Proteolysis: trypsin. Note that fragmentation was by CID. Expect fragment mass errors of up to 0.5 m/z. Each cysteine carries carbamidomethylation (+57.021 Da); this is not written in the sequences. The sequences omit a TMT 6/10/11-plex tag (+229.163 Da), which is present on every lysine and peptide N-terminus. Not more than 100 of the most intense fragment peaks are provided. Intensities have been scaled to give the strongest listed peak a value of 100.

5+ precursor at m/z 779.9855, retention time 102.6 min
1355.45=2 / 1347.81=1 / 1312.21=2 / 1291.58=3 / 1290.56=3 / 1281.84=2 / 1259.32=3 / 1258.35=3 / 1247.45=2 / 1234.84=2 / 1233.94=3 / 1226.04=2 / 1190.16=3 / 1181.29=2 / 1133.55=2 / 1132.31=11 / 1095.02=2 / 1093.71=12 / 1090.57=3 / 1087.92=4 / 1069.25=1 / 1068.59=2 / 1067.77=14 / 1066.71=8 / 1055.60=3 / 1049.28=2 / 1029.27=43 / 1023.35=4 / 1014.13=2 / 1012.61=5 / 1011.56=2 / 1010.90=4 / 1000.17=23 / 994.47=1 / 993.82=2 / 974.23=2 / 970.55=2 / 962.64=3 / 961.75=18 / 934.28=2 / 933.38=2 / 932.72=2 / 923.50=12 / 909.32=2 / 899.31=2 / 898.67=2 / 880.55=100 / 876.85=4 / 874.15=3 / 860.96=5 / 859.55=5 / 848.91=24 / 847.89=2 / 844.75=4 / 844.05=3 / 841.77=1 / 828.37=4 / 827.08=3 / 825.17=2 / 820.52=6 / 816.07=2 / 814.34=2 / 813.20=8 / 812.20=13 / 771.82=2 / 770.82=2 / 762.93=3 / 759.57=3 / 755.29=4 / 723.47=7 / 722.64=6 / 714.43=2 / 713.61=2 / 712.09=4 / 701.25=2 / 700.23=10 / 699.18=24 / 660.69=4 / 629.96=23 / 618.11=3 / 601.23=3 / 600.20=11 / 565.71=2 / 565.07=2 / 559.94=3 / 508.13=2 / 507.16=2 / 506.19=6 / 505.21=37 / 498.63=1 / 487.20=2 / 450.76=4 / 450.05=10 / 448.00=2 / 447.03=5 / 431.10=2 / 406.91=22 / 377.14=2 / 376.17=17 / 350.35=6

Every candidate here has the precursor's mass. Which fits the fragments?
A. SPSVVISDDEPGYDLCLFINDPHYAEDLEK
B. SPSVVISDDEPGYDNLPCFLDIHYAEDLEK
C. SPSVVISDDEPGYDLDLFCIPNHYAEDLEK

Option C. Matching the b and y ions to the spectrum gives 22 for A, 24 for B and 26 for C.

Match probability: 99%
Matched peaks: y20³⁺ = 880.55; y24³⁺ = 1029.27; y2 = 505.21; b5 = 699.18; b10²⁺ = 629.96; b6²⁺ = 406.91; y22³⁺ = 961.75; y1 = 376.17; b4 = 600.20; b5 13C = 700.23; y25³⁺ = 1066.71; y2 13C = 506.19; y6 = 933.38; y1 13C = 377.14; b7 = 899.31; y2-H2O = 487.20; y6 13C = 934.28